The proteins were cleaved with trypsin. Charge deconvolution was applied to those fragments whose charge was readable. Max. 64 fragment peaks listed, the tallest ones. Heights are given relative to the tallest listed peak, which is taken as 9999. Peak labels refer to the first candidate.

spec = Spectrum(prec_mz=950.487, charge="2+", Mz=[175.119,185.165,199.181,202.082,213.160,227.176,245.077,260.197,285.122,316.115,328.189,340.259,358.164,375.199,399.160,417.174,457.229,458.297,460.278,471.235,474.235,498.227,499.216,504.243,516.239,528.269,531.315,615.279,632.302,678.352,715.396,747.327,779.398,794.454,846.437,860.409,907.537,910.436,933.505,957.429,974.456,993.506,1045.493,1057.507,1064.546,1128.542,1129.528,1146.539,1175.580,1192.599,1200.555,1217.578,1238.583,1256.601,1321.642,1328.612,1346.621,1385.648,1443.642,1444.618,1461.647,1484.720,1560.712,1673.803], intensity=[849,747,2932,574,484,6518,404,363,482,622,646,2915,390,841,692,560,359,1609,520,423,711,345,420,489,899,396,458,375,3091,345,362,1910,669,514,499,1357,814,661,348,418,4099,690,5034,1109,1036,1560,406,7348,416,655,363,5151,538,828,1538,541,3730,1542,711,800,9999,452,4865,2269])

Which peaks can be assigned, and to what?
175.119  y1 +R
375.199  y3 +AE
504.243  y4 +E
632.302  y5 +Q
747.327  y6 +D
860.409  y7 +L
974.456  y8 +N
1045.493  y9 +A
1146.539  y10 +T
1217.578  y11 +A
1346.621  y12 +E
1461.647  y13 +D
1560.712  y14 +V
1673.803  y15 +L
227.176  b2 +IL
340.259  b3 +L
615.279  y5-NH3
957.429  y8-NH3
1200.555  y11-NH3
1328.612  y12-H2O
1443.642  y13-H2O
1444.618  y13-NH3
199.181  a2
185.165  int(LV-CO)
213.160  int(LV)
245.077  int(DE)
316.115  int(DEA)
328.189  int(LVD)
457.229  int(LVDE)

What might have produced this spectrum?
ILLVDEATANLDQEAER (confident, 99%)

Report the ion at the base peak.
You are looking at y13 at m/z 1461.647, which corresponds to the last 13 residues (DEATANLDQEAER), charge 1+.

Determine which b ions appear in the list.
b2 and b3.

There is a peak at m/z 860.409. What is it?
Assignment for m/z 860.409: y7, i.e. the last 7 residues (LDQEAER), charge 1+.